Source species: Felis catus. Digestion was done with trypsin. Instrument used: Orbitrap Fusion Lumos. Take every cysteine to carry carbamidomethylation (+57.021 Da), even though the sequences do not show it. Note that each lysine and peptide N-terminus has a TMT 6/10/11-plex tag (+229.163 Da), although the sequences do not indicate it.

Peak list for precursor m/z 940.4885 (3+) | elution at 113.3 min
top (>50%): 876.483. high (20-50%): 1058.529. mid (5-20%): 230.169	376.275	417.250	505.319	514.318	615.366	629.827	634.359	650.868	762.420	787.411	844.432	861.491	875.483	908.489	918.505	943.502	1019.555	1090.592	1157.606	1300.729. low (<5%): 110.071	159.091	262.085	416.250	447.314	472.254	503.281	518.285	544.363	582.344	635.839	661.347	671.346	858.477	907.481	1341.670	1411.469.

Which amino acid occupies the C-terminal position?
K, lysine.

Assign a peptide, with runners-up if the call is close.
NVATGDGVDVTTCPLATGVQEEK [99%]

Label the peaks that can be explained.
  230.169 cleaved tag
  262.085 internal TC
  376.275 y1
  505.319 y2
  514.318 b3
  615.366 b4
  634.359 y3
  650.868 y10(2+)
  762.420 y4
  787.411 b6
  844.432 b7
  861.491 y5
  918.505 y6
  943.502 b8
  1019.555 y7
  1058.529 b9
  1090.592 y8
  1157.606 b10
  1300.729 y10
  1341.670 b12-18

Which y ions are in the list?
y1, y2, y3, y4, y5, y6, y7, y8 and y10.

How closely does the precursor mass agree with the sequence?
The mass error is +0.4 ppm, as the calculated m/z is 940.4881.

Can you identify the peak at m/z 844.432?
m/z 844.432: b7, the first 7 residues (NVATGDG), charge 1+.

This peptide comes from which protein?
Cystatin E/M (CST6, A0ABI8AIL8), residues 138 to 160.